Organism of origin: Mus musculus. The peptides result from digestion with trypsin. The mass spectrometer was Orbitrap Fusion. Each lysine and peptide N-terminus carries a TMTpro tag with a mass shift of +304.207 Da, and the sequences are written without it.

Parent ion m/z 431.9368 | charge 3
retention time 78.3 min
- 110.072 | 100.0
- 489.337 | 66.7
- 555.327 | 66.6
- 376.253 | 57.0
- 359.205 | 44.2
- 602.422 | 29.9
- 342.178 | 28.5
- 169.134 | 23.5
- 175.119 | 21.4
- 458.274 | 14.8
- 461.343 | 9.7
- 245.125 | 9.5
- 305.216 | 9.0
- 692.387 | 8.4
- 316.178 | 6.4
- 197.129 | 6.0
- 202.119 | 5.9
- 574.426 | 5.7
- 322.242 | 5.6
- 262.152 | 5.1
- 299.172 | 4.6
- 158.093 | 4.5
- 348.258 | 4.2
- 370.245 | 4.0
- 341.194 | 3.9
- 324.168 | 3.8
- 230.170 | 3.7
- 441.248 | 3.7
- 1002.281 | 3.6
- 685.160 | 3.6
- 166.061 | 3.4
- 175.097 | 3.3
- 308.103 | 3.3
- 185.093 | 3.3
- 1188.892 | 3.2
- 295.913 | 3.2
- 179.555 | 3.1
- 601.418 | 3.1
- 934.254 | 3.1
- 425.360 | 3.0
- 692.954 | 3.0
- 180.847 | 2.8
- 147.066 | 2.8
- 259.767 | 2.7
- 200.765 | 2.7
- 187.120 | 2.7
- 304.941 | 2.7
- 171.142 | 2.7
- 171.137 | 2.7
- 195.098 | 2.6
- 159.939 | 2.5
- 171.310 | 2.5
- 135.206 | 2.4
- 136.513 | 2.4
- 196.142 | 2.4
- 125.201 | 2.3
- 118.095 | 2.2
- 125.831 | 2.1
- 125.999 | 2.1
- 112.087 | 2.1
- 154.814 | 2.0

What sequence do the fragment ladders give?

The uncharged mass of the precursor at m/z 431.9368 (3+) is 1292.789 Da.

Take water plus a proton (19.018) as the start and read the y series from the C-terminus:
y1 175.119: +156.101 = R
y2 262.152: +87.033 = S
y3 359.205: +97.053 = P
y4 458.274: +99.069 = V
y5 555.327: +97.053 = P
y6 692.387: +137.060 = H
Step from the final y ion to the whole peptide (MH+): 601.41 = a stretch of undetermined residues

The b ions, taken from the N-terminus, build up from a proton (1.007):
b1 376.253: +375.246 = A with the terminal +304.21
b2 489.337: +113.084 = L/I
b3 602.422: +113.085 = L/I

This spectrum was matched to ALLHPVPSR, which has a computed mass of 1292.789 Da. Telling L from I takes more than these masses.

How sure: 99%
Annotated peaks:
mz,ion
110.072,immonium H
489.337,b2
555.327,y5
376.253,b1
359.205,y3
602.422,b3
342.178,y3-NH3
169.134,int(PV-CO)
175.119,y1
458.274,y4
461.343,a2
245.125,y2-NH3
305.216,intact tag
692.387,y6
197.129,int(PV)
574.426,a3
262.152,y2
158.093,y1-NH3
348.258,a1
370.245,b4²⁺
341.194,y3-H2O
441.248,y4-NH3
185.093,int(PS)
112.087,immonium R-NH3